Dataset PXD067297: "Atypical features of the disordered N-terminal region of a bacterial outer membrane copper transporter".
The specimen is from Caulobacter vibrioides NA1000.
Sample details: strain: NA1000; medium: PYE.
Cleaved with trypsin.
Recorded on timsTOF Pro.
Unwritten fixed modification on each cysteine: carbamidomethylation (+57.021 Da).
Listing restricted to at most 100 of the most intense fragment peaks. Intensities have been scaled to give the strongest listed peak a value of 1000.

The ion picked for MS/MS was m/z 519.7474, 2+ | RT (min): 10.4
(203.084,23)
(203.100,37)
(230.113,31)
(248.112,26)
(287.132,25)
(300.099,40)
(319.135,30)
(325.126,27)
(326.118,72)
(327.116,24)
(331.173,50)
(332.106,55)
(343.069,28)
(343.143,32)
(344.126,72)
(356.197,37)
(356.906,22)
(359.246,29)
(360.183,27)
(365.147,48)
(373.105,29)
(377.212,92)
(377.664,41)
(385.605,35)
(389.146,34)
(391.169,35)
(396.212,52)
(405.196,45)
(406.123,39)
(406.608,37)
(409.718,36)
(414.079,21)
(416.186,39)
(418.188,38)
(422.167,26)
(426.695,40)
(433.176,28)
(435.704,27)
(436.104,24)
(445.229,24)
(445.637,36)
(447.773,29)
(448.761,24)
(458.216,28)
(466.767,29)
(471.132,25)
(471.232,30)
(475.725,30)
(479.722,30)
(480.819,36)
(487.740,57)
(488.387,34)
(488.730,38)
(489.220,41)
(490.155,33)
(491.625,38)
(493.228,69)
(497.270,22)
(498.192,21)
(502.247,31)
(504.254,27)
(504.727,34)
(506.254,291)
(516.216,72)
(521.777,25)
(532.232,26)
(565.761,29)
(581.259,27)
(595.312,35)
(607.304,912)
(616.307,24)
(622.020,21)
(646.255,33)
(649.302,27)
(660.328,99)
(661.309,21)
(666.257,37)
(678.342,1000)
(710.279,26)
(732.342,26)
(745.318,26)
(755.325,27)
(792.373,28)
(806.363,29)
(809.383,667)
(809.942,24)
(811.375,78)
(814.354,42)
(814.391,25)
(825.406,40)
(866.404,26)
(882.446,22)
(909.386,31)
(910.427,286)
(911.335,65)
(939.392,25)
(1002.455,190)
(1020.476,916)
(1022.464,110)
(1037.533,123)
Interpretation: QTMATETTR (very strong)
Elemental formula: C40H71N13O17S; Calculated monoisotopic mass: 1037.4812 Da; Matched intensity: 48%; Cleavages seen: 6 of 8; Protein match: Multimodular transpeptidase-transglycosylase PbpC (pbpC, A0A0H3CES2)
Annotated peaks: 203.084 int MA | 230.113 b2 | 343.143 b3-18 | 344.126 b3-17 | 360.183 y3-17 | 377.212 y3 | 405.196 y7^2 | 433.176 int MATE | 506.254 y4 | 516.216 b5-17 | 607.304 y5 | 660.328 y6-18 | 661.309 y6-17 | 678.342 y6 | 745.318 b7-18 | 809.383 y7 | 910.427 y8